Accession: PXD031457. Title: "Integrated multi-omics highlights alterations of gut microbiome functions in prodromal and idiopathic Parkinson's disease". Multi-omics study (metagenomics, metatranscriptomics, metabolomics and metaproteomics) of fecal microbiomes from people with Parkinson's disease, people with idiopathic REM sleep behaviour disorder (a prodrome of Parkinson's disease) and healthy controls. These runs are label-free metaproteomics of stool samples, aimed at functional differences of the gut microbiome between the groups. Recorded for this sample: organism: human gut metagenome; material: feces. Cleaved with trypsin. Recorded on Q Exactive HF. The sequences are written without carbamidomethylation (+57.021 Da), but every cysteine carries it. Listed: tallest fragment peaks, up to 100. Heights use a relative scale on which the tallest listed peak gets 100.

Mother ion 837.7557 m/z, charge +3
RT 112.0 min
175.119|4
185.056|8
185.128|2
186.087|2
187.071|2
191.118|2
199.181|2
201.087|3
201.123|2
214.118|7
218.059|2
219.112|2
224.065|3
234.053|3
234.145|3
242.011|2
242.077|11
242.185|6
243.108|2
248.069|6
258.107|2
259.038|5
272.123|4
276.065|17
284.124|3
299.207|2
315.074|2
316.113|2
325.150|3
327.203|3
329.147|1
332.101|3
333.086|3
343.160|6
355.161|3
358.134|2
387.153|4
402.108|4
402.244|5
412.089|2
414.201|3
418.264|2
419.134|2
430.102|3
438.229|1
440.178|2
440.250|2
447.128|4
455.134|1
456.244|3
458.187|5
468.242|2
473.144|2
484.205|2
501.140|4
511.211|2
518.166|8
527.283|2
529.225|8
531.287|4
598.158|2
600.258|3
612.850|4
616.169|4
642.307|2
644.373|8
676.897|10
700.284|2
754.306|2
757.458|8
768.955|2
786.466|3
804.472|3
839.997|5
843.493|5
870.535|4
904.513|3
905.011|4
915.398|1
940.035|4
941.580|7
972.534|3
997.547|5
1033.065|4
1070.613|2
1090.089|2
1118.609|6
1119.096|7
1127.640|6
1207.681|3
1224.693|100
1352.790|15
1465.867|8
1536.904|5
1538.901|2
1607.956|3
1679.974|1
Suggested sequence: DCGNADAEAAALKPGEALLLENLR
Confidence: 99%
Modifications: only the fixed ones
Elemental formula: C105H175N31O38S
Calculated mass: 2510.2435 Da
Error: +0.7 ppm
Explained intensity: 75%
Bonds covered: 21 of 23
Stretches of unproven order: D1-C2, N22-L23
Labelled peaks:
175.119  y1
185.128  int AL
186.087  int NA
187.071  int AD
201.087  int AE
214.118  int AAA
218.059  int CG
242.185  int LK
243.108  int GNA
248.069  a2
258.107  int ADA
272.123  int AEA
276.065  b2
284.124  int PGE
315.074  b3-H2O
316.113  int DAE
327.203  int AAAL
332.101  int CGN
333.086  b3
343.160  int AEAA
355.161  int PGEA
358.134  int GNAD
387.153  int ADAE
402.244  y3
419.134  a4
430.102  b4-NH3
447.128  b4
468.242  int PGEAL
501.140  b5-NH3
518.166  b5
531.287  y4
612.850  y11 2+
616.169  b6-NH3
644.373  y5
676.897  y12 2+
757.458  y6
768.955  y14 2+
804.472  y15 2+
839.997  y16 2+
870.535  y7
904.513  y17 2+
905.011  y17 2+ 13C
940.035  y18 2+
941.580  y8
997.547  y19 2+
1033.065  y20 2+
1070.613  y9
1090.089  y21 2+
1118.609  y22 2+
1119.096  y22 2+ 13C
1127.640  y10
1224.693  y11
1352.790  y12
1465.867  y13
1536.904  y14
1607.956  y15